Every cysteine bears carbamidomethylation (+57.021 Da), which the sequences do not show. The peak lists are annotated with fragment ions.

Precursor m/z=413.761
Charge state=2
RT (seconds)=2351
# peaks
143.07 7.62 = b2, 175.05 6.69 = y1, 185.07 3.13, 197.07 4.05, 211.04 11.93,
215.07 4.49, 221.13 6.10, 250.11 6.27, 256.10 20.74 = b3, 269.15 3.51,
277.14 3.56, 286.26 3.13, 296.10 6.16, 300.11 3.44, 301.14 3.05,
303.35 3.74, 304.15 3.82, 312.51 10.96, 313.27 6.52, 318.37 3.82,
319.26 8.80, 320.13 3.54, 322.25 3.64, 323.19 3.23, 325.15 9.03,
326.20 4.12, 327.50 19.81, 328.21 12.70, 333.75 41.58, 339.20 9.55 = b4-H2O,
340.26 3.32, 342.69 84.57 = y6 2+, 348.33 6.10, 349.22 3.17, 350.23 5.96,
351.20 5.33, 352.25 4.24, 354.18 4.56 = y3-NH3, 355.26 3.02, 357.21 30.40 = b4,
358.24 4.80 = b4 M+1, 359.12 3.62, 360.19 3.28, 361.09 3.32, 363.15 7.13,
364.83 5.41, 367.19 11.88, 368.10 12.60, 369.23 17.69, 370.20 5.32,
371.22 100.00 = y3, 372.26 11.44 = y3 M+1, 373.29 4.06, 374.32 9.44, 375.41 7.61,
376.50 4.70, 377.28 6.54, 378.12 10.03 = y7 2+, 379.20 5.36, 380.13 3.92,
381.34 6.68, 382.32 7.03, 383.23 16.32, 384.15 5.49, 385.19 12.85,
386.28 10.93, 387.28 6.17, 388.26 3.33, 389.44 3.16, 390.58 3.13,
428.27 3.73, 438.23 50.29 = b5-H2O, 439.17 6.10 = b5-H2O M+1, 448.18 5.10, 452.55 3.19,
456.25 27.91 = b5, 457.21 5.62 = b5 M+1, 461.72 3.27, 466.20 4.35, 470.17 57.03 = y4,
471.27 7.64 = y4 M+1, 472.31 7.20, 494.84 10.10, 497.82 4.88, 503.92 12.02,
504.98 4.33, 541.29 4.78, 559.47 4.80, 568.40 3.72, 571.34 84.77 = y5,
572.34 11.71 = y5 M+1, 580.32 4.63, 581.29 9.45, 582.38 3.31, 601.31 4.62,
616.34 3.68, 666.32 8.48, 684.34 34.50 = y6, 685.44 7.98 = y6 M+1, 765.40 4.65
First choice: AALTVPVR
ID confidence: firm, 99%
Formula: C37H67N11O10; Calculated mass: 825.5072 Da; Cleavages seen: 6 of 7; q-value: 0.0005; Protein match: Uncharacterized protein (TCDM_00466, V5BS76); Species: Trypanosoma cruzi; Residues the ladder does not order: P6-V7

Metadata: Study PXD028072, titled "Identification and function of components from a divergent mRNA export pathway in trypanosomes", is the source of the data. The biological source of the sample is Trypanosoma cruzi Dm28c. Experimental condition: strain: Dm28c; genotype: wild type. The peptides come from proteins digested with trypsin. Data were collected on LTQ Orbitrap XL ETD. Fragment tolerance: 0.5 m/z.